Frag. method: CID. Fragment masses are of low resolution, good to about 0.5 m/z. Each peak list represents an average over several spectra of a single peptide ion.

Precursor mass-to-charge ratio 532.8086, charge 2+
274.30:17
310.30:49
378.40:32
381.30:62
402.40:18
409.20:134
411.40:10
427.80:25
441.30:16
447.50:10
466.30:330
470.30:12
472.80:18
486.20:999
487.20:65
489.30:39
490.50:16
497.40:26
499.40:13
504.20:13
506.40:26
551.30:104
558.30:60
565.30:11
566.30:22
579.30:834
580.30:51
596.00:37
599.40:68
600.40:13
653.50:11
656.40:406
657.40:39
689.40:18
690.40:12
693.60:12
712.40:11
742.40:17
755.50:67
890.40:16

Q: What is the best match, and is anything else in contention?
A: Q(pyro)VVVGLPDVR
Estimated confidence: firm

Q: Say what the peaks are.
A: 310.30 is b3, 378.40 is y7++, 381.30 is a4, 409.20 is b4, 427.80 is y8++, 466.30 is b5, 486.20 is y4, 487.20 is y4 M+1, 551.30 is a6, 579.30 is b6, 580.30 is b6 M+1, 599.40 is y5, 600.40 is y5 M+1, 656.40 is y6, 657.40 is y6 M+1, 755.50 is y7

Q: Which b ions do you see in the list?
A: b3, b4, b5 and b6.